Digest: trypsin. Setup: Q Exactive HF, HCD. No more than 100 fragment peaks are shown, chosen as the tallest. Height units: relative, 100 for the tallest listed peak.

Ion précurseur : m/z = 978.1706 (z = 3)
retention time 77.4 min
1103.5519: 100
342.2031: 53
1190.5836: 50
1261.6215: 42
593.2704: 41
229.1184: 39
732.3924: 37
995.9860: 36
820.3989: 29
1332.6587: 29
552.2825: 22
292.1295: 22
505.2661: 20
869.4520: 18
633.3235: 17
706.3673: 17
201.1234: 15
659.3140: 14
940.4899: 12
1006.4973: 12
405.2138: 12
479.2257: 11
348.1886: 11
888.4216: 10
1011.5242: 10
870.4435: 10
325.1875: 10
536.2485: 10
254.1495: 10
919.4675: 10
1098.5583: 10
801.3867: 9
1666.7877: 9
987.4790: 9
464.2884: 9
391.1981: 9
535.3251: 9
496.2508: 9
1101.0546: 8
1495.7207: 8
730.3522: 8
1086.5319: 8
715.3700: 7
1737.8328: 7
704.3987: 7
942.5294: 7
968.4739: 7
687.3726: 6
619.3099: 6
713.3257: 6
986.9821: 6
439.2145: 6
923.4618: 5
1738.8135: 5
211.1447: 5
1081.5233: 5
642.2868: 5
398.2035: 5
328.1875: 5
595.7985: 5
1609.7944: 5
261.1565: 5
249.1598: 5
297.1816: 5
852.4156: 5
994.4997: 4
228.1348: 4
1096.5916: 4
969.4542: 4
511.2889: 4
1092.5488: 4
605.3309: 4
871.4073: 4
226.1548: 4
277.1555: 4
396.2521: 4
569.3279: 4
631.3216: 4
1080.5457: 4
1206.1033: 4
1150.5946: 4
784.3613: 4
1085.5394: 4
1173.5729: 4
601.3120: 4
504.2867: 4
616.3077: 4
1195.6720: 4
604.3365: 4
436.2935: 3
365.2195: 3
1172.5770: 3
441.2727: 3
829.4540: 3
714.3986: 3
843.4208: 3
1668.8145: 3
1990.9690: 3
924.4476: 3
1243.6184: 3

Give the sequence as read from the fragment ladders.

A precursor at m/z 978.1706 with charge 3+ means a neutral mass of 2931.490 Da.

y ladder, read from the C-terminal end, beginning with water plus a proton (19.018):
y2 261.1565: +242.1387 = a gap consistent with E + L/I, or K + N
y3 348.1886: +87.0321 = S
y4 479.2257: +131.0371 = M
y5 536.2485: +57.0228 = G
y6 593.2704: +57.0219 = G
y8 820.3989: +227.1285 = a gap consistent with A + R, or L/I + N, or Q + V
y9 919.4675: +99.0686 = V
y10 1006.4973: +87.0298 = S
y11 1103.5519: +97.0546 = P
y12 1190.5836: +87.0317 = S
y13 1261.6215: +71.0379 = A
y14 1332.6587: +71.0372 = A
y15 1495.7207: +163.0620 = Y
y17 1666.7877: +171.0670 = a gap consistent with G + N
y18 1737.8328: +71.0451 = A
y? 1990.9690: +253.1362 = a gap consistent with P + R
End of the y ladder to MH+: 941.53 = a gap of unknown composition

Series: b; read from: N-terminus; start: a proton (1.007):
b2 229.1184: +228.1111 = a gap consistent with D + L/I, or E + V, or M + P
b3 342.2031: +113.0847 = L/I
b4 505.2661: +163.0630 = Y
b5 633.3235: +128.0574 = Q
b6 732.3924: +99.0689 = V
b7 829.4540: +97.0616 = P
b8 942.5294: +113.0754 = L/I
b? 1195.6720: +253.1426 = a gap consistent with P + R

So far the sequence reads [228.1111]LYQVPL[253.1426]A[171.0670]YAASPSV[227.1285]GGMS[242.1387], with masses in place of the unread parts. I and L are not distinguished.

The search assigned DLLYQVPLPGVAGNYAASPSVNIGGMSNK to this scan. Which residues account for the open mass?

DL accounts for the 228.1111 gap (calc. 228.111).
PGV accounts for the 253.1426 gap (calc. 253.143).
GN accounts for the 171.0670 gap (calc. 171.064).
NI accounts for the 227.1285 gap (calc. 227.127).
NK accounts for the 242.1387 gap (calc. 242.138).
Whole peptide: calculated 2931.480 Da, measured 2931.490.

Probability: 99%
Peak assignments: a2+ (201.1234) | internal PL (211.1447) | internal QV (228.1348) | b2+ (229.1184) | internal LY-CO (249.1598) | internal PGV (254.1495) | y2+ (261.1565) | internal LY (277.1555) | internal YQ (292.1295) | internal QVP (325.1875) | b3+ (342.2031) | y3+ (348.1886) | internal PLPG (365.2195) | internal YQV (391.1981) | internal PSVN (398.2035) | internal LYQ (405.2138) | internal PLPGV (464.2884) | y4+ (479.2257) | internal PGVAGN (496.2508) | b4+ (505.2661) | internal PSVNI (511.2889) | internal PLPGVA (535.3251) | y5+ (536.2485) | y11++ (552.2825) | y6+ (593.2704) | y12++ (595.7985) | a5+ (605.3309) | b5+ (633.3235) | a6+ (704.3987) | b6-NH3+ (715.3700) | b6+ (732.3924) | y8+ (820.3989) | b7+ (829.4540) | y9+ (919.4675) | b8+ (942.5294) | y21-H2O++ (986.9821) | y21-NH3++ (987.4790) | y21++ (995.9860) | y10+ (1006.4973) | y11-H2O+ (1085.5394) | y11-NH3+ (1086.5319) | y23-NH3++ (1092.5488) | y23++ (1101.0546) | y11+ (1103.5519) | y24++ (1150.5946) | y12-H2O+ (1172.5770) | y12-H2O+ iso1 (1173.5729) | y12+ (1190.5836) | b11+ (1195.6720) | y25-NH3++ (1206.1033) | y13-H2O+ (1243.6184) | y13+ (1261.6215) | y14+ (1332.6587) | y15+ (1495.7207) | y17+ (1666.7877) | y18+ (1737.8328) | y21+ (1990.9690)